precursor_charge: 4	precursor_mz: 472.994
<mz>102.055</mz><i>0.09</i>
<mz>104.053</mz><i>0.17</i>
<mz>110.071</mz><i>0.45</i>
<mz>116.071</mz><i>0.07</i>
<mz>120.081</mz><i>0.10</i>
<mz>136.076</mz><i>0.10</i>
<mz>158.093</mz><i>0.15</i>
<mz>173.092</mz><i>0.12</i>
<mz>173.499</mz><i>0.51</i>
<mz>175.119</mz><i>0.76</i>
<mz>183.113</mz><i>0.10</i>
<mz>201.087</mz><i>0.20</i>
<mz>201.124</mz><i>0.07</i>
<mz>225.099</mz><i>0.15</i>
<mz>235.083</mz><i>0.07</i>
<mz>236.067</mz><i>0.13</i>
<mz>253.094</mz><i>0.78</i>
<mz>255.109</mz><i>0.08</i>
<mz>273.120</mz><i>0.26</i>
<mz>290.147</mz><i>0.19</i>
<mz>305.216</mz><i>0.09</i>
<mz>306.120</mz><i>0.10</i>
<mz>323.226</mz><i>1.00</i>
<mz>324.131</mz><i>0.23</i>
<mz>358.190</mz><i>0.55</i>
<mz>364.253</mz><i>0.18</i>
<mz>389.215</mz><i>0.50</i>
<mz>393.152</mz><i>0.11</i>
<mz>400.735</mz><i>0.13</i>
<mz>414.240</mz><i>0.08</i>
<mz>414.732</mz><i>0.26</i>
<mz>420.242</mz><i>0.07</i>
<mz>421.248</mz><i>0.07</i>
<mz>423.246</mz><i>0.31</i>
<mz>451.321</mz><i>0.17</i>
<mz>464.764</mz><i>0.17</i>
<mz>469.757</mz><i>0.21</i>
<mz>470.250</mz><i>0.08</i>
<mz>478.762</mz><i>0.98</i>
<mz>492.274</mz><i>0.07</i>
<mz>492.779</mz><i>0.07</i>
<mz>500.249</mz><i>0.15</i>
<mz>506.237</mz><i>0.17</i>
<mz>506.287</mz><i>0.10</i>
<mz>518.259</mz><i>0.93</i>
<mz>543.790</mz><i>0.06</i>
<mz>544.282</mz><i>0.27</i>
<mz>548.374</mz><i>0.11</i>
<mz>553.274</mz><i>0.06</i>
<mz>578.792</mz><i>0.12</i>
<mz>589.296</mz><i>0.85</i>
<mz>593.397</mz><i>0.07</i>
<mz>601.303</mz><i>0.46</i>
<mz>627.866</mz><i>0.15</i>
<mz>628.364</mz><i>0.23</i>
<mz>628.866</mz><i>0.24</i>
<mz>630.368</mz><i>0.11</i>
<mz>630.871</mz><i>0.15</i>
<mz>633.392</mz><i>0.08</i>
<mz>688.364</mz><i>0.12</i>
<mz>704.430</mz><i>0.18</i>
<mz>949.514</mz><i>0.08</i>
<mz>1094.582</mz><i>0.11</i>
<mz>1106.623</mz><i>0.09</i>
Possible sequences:
1) [TMTpro]-DHASIQMNVAEVDR [firm, 99%]
Calculated mass: 1887.9434 Da | Intensity explained: 55% | Backbone bonds with an ion: 11 of 13 | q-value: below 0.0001 | Precursor neutral mass: 1887.947 Da | Order taken from the database: H2-S4
Matched peaks: 102.055 imm. E, 104.053 imm. M, 110.071 imm. H, 158.093 y1-NH3, 173.092 AE-CO internal, 175.119 y1, 183.113 SI-H2O internal, 201.087 AE internal, 201.124 SI internal, 273.120 y2-NH3, 290.147 y2, 305.216 whole tag, 358.190 b4^2, 389.215 y3, 414.732 b5^2, 420.242 b1, 469.757 b6-H2O^2, 470.250 b6-NH3^2, 478.762 b6^2, 500.249 y4-H2O, 518.259 y4, 544.282 b7^2, 578.792 y10-H2O^2, 589.296 y5, 601.303 b8^2, 688.364 y6

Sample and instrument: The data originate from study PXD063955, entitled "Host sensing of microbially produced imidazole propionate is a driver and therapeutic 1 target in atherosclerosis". organism=Mus musculus. The proteins underwent trypsin digestion. Spectra from Orbitrap Fusion, fragmentation method HCD.